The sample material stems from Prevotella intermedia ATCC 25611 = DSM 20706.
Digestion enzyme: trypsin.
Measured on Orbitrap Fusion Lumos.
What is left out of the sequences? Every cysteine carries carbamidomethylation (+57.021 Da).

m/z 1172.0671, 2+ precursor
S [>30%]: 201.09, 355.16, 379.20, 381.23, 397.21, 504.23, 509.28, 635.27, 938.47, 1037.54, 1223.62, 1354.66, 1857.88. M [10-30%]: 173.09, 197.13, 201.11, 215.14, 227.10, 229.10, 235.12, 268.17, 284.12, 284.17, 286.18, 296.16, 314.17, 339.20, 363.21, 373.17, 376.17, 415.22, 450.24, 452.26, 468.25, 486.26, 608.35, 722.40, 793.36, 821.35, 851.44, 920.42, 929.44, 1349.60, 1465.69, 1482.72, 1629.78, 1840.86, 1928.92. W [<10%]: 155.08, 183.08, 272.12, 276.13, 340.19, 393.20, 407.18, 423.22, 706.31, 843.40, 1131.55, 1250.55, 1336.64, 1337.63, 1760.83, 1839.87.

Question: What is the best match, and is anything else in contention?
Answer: EALTAPMFQMWVSENVGAPHK - 0.99

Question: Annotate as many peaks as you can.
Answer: a2 (173.09); b2-H2O (183.08); int. LT-H2O (197.13); b2 (201.09); int. PM-CO (201.11); int. LT (215.14); int. PM (229.10); int. PH (235.12); int. FQ (276.13); y2 (284.17); a3 (286.18); b3-H2O (296.16); b3 (314.17); y3-H2O (363.21); int. PMF (376.17); y3 (381.23); b4-H2O (397.21); int. MFQ (407.18); b4 (415.22); y4 (452.26); b5-H2O (468.25); b5 (486.26); int. PMFQ (504.23); y5 (509.28); y6 (608.35); int. PMFQM (635.27); y7 (722.40); int. PMFQMW (821.35); b8-H2O (843.40); y8 (851.44); y16²⁺ (929.44); y9 (938.47); y10 (1037.54); y11 (1223.62); y12-H2O (1336.64); y12-NH3 (1337.63); y12 (1354.66); y13-NH3 (1465.69); y13 (1482.72); y14 (1629.78); y15 (1760.83); y16-H2O (1839.87); y16-NH3 (1840.86); y16 (1857.88); y17 (1928.92)

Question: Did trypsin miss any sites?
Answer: No missed cleavages.

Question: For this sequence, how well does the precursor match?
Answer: The error is +0.4 ppm, given a calculated m/z of 1172.0667.

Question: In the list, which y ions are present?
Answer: y2, y3, y4, y5, y6, y7, y8, y9, y10, y11, y12, y13, y14, y15, y16 and y17.

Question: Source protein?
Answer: Alpha-2-macroglobulin (CLI71_08720, A0A2A6EEH8), residues 267 to 287 (shared; other genes: 10).